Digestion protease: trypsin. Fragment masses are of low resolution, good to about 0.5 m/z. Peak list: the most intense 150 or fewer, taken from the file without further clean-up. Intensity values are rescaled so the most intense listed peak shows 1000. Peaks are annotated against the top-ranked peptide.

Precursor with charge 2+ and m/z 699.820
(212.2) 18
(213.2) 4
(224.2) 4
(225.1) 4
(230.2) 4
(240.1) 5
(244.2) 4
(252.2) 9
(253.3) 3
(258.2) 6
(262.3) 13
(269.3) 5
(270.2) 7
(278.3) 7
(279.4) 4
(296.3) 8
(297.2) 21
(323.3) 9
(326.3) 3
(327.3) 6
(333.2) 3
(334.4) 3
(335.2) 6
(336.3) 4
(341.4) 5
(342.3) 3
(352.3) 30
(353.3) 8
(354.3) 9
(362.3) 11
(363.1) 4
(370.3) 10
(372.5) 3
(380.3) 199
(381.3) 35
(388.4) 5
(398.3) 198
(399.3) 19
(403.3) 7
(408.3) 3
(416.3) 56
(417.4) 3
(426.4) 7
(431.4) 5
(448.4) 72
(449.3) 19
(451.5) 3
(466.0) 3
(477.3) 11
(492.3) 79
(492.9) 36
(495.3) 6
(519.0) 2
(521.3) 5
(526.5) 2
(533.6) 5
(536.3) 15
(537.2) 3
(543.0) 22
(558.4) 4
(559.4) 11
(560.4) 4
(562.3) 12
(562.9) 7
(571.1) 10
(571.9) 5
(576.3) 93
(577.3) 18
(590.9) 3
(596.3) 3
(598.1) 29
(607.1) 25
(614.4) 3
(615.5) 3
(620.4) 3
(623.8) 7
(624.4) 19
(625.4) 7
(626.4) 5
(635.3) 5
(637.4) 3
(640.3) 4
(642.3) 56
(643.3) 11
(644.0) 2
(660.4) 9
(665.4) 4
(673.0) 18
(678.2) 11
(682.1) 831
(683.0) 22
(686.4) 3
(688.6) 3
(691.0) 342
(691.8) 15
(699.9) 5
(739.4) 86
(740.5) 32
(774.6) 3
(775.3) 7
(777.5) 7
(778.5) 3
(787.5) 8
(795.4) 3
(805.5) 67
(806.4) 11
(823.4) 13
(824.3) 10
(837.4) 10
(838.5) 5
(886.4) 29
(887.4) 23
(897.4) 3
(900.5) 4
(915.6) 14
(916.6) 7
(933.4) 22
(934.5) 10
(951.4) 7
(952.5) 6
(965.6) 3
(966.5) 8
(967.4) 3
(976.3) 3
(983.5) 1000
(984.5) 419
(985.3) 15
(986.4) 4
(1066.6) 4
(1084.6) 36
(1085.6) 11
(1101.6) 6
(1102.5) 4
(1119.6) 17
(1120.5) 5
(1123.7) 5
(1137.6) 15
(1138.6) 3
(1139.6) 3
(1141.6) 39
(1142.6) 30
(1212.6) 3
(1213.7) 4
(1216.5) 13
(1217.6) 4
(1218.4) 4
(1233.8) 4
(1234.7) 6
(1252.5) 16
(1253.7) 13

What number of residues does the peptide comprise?
The peptide has 12 residues.

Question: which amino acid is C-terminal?
Lysine (K).

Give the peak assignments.
297.2 -> b4-18; 398.3 -> b5-18; 399.3 -> b5-18 isotope; 416.3 -> b5; 417.4 -> b5 isotope; 448.4 -> y3; 449.3 -> y3 isotope; 492.3 -> y7^2; 543.0 -> y8^2; 576.3 -> y4; 577.3 -> y4 isotope; 607.1 -> y10^2; 642.3 -> b7-18; 643.3 -> b7-18 isotope; 691.0 -> parent-18^2; 739.4 -> y5; 740.5 -> y5 isotope; 805.5 -> b8-18; 806.4 -> b8-18 isotope; 886.4 -> y6; 933.4 -> b9-18; 934.5 -> b9-18 isotope; 983.5 -> y7; 984.5 -> y7 isotope; 1084.6 -> y8; 1085.6 -> y8 isotope; 1141.6 -> y9; 1142.6 -> y9 isotope

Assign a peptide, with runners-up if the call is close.
#1 EGAGTPFYQWDK [0.99]

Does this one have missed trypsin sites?
Missed sites: 0.

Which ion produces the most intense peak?
Assignment for m/z 983.5: y7, i.e. the last 7 residues (PFYQWDK), charge 1+.

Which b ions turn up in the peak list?
b5.